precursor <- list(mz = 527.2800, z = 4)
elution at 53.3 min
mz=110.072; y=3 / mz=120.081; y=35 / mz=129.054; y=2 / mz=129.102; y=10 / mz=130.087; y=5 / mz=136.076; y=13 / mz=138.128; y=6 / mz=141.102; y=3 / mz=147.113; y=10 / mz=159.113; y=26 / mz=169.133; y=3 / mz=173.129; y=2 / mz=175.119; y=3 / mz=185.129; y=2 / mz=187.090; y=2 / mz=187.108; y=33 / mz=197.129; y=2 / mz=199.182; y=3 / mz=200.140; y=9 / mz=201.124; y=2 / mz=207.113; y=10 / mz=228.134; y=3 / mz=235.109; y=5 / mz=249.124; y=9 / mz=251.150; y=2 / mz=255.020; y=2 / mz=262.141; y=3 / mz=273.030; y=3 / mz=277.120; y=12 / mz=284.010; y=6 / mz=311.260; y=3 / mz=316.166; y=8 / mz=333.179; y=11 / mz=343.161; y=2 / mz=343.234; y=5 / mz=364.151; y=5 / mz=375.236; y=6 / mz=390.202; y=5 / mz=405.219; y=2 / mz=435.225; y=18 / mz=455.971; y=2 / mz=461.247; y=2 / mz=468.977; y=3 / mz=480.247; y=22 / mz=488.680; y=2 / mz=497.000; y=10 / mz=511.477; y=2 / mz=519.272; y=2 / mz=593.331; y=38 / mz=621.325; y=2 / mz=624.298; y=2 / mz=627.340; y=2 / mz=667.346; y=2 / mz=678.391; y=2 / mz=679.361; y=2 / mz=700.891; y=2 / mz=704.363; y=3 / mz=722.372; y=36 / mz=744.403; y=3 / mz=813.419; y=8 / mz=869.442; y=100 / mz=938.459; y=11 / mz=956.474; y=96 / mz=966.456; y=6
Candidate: [Carbamyl]-IAVDGEPLGRVSFELFADK
Estimated confidence: almost certain
PTMs: carbamylation on the N-terminus
Monoisotopic mass: 2105.0793 Da
Error: +5.5 ppm
Matched intensity: 80%
Protein: Peptidyl-prolyl cis-trans isomerase A (PPIA, P62937)
Residues: 10-28
Protein's organism: Homo sapiens
Observed mass: 2105.091 Da
Labelled peaks:
mz=110.072; y=3; assignment=? / mz=120.081; y=35; assignment=imm F / mz=129.054; y=2; assignment=? / mz=129.102; y=10; assignment=a(1) / mz=130.087; y=5; assignment=y(1)-NH3 / mz=136.076; y=13; assignment=? / mz=138.128; y=6; assignment=? / mz=141.102; y=3; assignment=? / mz=147.113; y=10; assignment=y(1) / mz=159.113; y=26; assignment=int. VS-CO / mz=169.133; y=3; assignment=? / mz=173.129; y=2; assignment=? / mz=175.119; y=3; assignment=? / mz=185.129; y=2; assignment=? / mz=187.090; y=2; assignment=? / mz=187.108; y=33; assignment=int. VS / mz=197.129; y=2; assignment=? / mz=199.182; y=3; assignment=? / mz=200.140; y=9; assignment=a(2) / mz=201.124; y=2; assignment=? / mz=207.113; y=10; assignment=int. SF-CO / mz=228.134; y=3; assignment=b(2) / mz=235.109; y=5; assignment=int. SF / mz=249.124; y=9; assignment=int. FE-CO / mz=251.150; y=2; assignment=? / mz=255.020; y=2; assignment=? / mz=262.141; y=3; assignment=y(2) / mz=273.030; y=3; assignment=? / mz=277.120; y=12; assignment=int. FE / mz=284.010; y=6; assignment=? / mz=311.260; y=3; assignment=? / mz=316.166; y=8; assignment=? / mz=333.179; y=11; assignment=y(3) / mz=343.161; y=2; assignment=int. AVDG / mz=343.234; y=5; assignment=? / mz=364.151; y=5; assignment=int. SFE / mz=375.236; y=6; assignment=? / mz=390.202; y=5; assignment=int. FEL / mz=405.219; y=2; assignment=? / mz=435.225; y=18; assignment=y(7)²⁺ / mz=455.971; y=2; assignment=? / mz=461.247; y=2; assignment=? / mz=468.977; y=3; assignment=? / mz=480.247; y=22; assignment=y(4) / mz=488.680; y=2; assignment=? / mz=497.000; y=10; assignment=? / mz=511.477; y=2; assignment=? / mz=519.272; y=2; assignment=y(9)-H2O²⁺ / mz=593.331; y=38; assignment=y(5) / mz=621.325; y=2; assignment=? / mz=624.298; y=2; assignment=? / mz=627.340; y=2; assignment=? / mz=667.346; y=2; assignment=? / mz=678.391; y=2; assignment=? / mz=679.361; y=2; assignment=? / mz=700.891; y=2; assignment=? / mz=704.363; y=3; assignment=y(6)-H2O / mz=722.372; y=36; assignment=y(6) / mz=744.403; y=3; assignment=? / mz=813.419; y=8; assignment=? / mz=869.442; y=100; assignment=y(7) / mz=938.459; y=11; assignment=y(8)-H2O / mz=956.474; y=96; assignment=y(8) / mz=966.456; y=6; assignment=?

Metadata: The biological source of the sample is Homo sapiens. Precursor fragmentation: HCD.